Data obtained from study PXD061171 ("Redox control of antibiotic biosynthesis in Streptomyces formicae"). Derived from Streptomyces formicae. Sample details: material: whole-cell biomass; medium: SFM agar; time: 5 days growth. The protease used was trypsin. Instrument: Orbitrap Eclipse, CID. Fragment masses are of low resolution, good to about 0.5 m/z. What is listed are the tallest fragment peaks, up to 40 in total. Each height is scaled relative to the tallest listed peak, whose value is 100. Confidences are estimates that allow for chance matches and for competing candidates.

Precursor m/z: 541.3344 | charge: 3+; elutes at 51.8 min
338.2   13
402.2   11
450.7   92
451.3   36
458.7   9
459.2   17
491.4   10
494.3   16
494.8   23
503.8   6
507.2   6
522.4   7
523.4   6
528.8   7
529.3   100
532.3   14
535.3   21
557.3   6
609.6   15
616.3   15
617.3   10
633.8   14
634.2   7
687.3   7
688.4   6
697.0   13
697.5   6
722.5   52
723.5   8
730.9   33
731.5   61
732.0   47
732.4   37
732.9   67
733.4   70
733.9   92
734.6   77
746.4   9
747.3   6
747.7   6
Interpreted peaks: 450.7 (b6++), 451.3 (y1+), 522.4 (y2+), 535.3 (precursor-H2O+++), 609.6 (y3+), 722.5 (y4+), 723.5 (y4+ 13C)
Candidate sequences:
#1 (+304.21)-VARPGDLSAK(+304.21) 0.90
Modified residues: a TMTpro tag on the N-terminus and a TMTpro tag on K10
Error: +0.3 ppm
Share of listed intensity explained: 22%
Cleavages seen: 4 of 9
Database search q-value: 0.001
From protein: Glutathione hydrolase proenzyme (KY5_6696, A0A291QJS0)
Protein positions: 249-258
Species: Streptomyces formicae
Observed mass: 1620.981 Da
Order taken from the database: V1-D6